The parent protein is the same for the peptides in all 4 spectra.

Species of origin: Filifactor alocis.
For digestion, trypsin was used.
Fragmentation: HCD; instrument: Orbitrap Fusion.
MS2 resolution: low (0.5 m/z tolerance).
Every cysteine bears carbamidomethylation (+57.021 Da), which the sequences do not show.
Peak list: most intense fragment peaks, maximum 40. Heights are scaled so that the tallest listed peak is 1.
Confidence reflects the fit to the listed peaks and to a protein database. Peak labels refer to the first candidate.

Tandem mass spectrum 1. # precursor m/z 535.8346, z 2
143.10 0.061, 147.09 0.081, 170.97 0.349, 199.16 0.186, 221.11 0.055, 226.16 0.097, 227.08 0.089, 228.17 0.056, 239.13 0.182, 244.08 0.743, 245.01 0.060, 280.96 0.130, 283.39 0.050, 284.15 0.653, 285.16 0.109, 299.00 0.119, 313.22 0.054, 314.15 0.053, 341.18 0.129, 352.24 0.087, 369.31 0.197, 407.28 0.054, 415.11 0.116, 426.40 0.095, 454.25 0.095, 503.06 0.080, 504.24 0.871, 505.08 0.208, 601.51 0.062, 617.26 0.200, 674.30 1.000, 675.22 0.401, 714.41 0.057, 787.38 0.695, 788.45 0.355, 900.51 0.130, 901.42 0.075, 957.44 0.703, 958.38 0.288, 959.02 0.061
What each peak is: a_2 (143.10), y_1 (147.09), b_2 (170.97), y_2-H2O (226.16), y_2 (244.08), b_3 (284.15), a_4 (369.31), y_3 (407.28), b_5 (454.25), y_4 (504.24), y_4 isotope (505.08), y_5 (617.26), y_6 (674.30), y_6 isotope (675.22), y_7 (787.38), y_7 isotope (788.45), y_8 (900.51), y_8 isotope (901.42), y_9 (957.44), y_9 isotope (958.38)
Possible identities:
  IGLLGIPYPK | very strong, 99%

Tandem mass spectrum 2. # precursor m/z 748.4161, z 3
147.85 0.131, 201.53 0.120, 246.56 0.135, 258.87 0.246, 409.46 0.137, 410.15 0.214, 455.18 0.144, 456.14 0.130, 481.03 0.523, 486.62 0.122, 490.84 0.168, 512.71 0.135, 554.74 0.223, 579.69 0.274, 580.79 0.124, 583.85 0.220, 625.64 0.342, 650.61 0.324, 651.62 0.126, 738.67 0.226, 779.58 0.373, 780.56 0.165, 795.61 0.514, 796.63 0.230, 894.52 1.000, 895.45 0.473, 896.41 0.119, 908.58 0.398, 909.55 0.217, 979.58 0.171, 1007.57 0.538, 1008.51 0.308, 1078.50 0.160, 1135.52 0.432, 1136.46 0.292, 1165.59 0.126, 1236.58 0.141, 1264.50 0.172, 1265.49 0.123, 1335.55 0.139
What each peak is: y_3 (409.46), b_7 (625.64), y_6 (650.61), y_6 isotope (651.62), b_8 (738.67), y_7 (779.58), y_7 isotope (780.56), b_9 (795.61), b_9 isotope (796.63), y_8 (894.52), y_8 isotope (895.45), b_10 (908.58), b_11 (979.58), y_9 (1007.57), y_9 isotope (1008.51), y_10 (1078.50), y_11 (1135.52), y_11 isotope (1136.46), b_13 (1165.59), b_14 (1236.58), y_12 (1264.50), y_12 isotope (1265.49), y_13 (1335.55)
Possible identities:
  IGIAAQALGIAEGALDEAVAYVK | very strong, 99%

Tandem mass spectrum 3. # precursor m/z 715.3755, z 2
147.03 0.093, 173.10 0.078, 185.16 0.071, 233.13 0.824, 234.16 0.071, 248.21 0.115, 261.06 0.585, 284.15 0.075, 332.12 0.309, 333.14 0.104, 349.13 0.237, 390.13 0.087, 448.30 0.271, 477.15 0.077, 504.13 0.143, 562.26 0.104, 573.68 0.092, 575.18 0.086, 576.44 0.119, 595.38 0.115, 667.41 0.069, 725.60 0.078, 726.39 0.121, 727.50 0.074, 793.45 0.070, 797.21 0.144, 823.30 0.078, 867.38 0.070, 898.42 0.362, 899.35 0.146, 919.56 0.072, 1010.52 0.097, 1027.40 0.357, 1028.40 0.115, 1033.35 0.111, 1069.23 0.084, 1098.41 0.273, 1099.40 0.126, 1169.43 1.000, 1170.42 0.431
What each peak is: y_1 (147.03), a_2 (233.13), y_2 (248.21), b_2 (261.06), b_3 (332.12), y_3 (349.13), y_7-H2O++ (390.13), y_4 (448.30), a_5 (504.13), y_11-H2O++ (576.44), y_5 (595.38), y_6 (726.39), y_6 isotope (727.50), y_7 (797.21), y_8 (898.42), y_8 isotope (899.35), y_9-NH3 (1010.52), y_9 (1027.40), y_9 isotope (1028.40), y_10 (1098.41), y_10 isotope (1099.40), y_11 (1169.43), y_11 isotope (1170.42)
Possible identities:
  LFAAETAMFVTTK | very strong, 99%

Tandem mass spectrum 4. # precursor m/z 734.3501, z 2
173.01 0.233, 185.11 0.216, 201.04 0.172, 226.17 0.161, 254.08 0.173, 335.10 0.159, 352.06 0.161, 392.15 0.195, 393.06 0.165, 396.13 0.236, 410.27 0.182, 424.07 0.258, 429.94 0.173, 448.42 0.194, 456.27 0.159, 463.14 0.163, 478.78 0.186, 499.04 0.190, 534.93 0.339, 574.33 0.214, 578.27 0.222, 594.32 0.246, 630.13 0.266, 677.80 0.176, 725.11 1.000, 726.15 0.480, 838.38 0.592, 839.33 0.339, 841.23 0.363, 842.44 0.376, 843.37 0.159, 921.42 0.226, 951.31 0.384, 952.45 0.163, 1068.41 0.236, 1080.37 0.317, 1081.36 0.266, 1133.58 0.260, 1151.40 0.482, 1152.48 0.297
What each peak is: y_2 (335.10), b_6-H2O (499.04), y_4 (578.27), b_7 (630.13), y_6 (838.38), y_6 isotope (839.33), y_7 (951.31), y_7 isotope (952.45), y_8 (1080.37), y_8 isotope (1081.36), b_11 (1133.58), y_9 (1151.40), y_9 isotope (1152.48)
Possible identities:
  GSATAELIFENCR | very strong, 99%

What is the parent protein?
Acyl-CoA dehydrogenase, C-terminal domain protein (HMPREF0389_00744, D6GPX1).

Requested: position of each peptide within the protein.
IGLLGIPYPK (48-57), GSATAELIFENCR (206-218), IGIAAQALGIAEGALDEAVAYVK (244-266), LFAAETAMFVTTK (321-333).

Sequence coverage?
The covered part amounts to 59 of 379 residues (16%).